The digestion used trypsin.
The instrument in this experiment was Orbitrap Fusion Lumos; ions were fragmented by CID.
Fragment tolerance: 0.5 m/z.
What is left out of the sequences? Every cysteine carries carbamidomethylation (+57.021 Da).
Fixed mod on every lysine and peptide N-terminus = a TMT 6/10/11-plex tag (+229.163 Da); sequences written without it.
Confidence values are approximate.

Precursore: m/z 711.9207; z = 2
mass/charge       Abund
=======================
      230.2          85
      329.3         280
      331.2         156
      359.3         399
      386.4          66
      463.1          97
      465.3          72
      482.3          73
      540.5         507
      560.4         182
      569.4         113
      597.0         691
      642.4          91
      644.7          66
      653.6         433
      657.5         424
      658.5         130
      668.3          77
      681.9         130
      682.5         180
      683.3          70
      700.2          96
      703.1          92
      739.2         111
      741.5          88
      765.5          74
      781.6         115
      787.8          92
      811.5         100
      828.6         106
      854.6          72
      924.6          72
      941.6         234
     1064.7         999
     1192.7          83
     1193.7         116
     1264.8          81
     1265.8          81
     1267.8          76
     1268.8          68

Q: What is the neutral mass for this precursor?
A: Computed: 1421.827 Da. Method: (m/z − 1.00728) × 2.

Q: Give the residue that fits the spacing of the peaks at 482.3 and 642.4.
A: Taking the difference yields 160.1, in agreement with cysteine (C) with carbamidomethylation, residue mass 160.0.

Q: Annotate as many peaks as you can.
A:
- 482.3: y4
- 642.4: y5 +C
- 741.5: y6 +V
- 854.6: y7 +L
- 1064.7: y9 +PI
- 359.3: b1 +E
- 569.4: b3 +PI
- 682.5: b4 +L
- 781.6: b5 +V
- 941.6: b6 +C
- 465.3: y4-NH3
- 924.6: b6-NH3
- 331.2: a1
- 703.1: precursor-H2O(2+)
- 683.3: b4 iso1

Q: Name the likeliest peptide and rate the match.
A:
  EPILVCPPLR, 0.99

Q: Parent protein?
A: Large ribosomal subunit protein mL50 (MRPL50, Q8N5N7), residues 47 to 56.

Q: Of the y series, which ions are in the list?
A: y4, y5, y6, y7 and y9.

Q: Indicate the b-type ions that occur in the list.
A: b1, b3, b4, b5 and b6.

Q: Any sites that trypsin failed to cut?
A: None were missed.